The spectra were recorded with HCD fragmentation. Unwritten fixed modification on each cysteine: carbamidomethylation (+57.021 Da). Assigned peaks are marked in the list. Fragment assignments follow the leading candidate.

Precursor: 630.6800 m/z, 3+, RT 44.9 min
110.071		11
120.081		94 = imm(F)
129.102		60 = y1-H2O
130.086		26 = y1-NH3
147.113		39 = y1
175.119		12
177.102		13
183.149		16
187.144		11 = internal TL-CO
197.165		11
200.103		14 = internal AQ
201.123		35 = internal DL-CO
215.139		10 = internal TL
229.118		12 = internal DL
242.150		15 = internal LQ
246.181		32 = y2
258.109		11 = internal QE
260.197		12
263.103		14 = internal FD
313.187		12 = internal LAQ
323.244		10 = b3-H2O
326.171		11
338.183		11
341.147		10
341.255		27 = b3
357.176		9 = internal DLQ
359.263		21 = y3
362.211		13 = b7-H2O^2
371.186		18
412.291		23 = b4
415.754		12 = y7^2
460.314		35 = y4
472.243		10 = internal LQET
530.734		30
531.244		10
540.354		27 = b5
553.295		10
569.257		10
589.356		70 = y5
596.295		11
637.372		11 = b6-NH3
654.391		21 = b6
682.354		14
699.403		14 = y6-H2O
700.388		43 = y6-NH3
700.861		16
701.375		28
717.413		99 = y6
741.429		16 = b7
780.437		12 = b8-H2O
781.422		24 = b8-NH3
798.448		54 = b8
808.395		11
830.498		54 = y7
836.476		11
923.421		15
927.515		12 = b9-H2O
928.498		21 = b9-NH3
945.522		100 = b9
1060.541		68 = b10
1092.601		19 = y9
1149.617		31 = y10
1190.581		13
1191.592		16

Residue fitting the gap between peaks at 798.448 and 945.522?
The gap comes to 147.074. The residue that fits is phenylalanine (F), residue mass 147.068.

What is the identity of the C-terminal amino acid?
The residue is lysine (K).

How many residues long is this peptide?
The peptide is 17 residues long.

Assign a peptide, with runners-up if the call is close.
KVLAQNSGFDLQETLVK, probability 99%

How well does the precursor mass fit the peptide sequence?
Taking 630.6826 as the calculated m/z, the error equals -4.0 ppm.

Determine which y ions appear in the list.
y1, y2, y3, y4, y5, y6, y7, y9 and y10.